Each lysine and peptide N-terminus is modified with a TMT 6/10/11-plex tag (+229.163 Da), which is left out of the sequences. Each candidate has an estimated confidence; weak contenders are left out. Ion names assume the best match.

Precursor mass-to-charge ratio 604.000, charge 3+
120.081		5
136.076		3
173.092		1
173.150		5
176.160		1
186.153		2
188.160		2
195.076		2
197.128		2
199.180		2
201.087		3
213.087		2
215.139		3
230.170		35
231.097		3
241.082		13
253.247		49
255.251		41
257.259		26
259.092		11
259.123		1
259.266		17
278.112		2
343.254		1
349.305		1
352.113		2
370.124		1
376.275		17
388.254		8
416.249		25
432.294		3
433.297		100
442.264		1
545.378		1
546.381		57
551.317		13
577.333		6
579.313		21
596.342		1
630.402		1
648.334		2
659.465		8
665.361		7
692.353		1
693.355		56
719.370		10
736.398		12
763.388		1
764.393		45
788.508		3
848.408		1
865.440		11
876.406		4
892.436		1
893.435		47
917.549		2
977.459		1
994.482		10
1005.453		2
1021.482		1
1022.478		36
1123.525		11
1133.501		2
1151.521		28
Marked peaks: 376.275 = y1 +K; 433.297 = y2 +G; 546.381 = y3 +L; 659.465 = y4 +I; 788.508 = y5 +E; 917.549 = y6 +E; 416.249 = b1 +W; 579.313 = b2 +Y; 693.355 = b3 +N; 764.393 = b4 +A; 893.435 = b5 +E; 1022.478 = b6 +E; 1151.521 = b7 +E; 876.406 = b5-NH3; 1005.453 = b6-NH3; 1133.501 = b7-H2O; 388.254 = a1; 551.317 = a2; 665.361 = a3; 736.398 = a4; 865.440 = a5; 994.482 = a6; 1123.525 = a7; 173.092 = AE-CO internal; 201.087 = AE internal; 231.097 = EE-CO internal; 241.082 = EE-H2O internal; 259.092 = EE internal; 278.112 = YN internal; 136.076 = imm(Y); 230.170 = tag ion
Best hit: WYNAEEEILGK [0.99]
Elemental formula: C78[13C]8H130N16[15N]2O24 | Monoisotopic mass: 1808.9714 Da | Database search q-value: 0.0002 | Species: Pisum sativum | Neutral mass: 1808.978 Da

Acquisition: The analysed material came from Lathyrus oleraceus subsp. oleraceus. The sample: material: seed protein isolate. Proteolysis: trypsin. Instrument of acquisition: Q Exactive.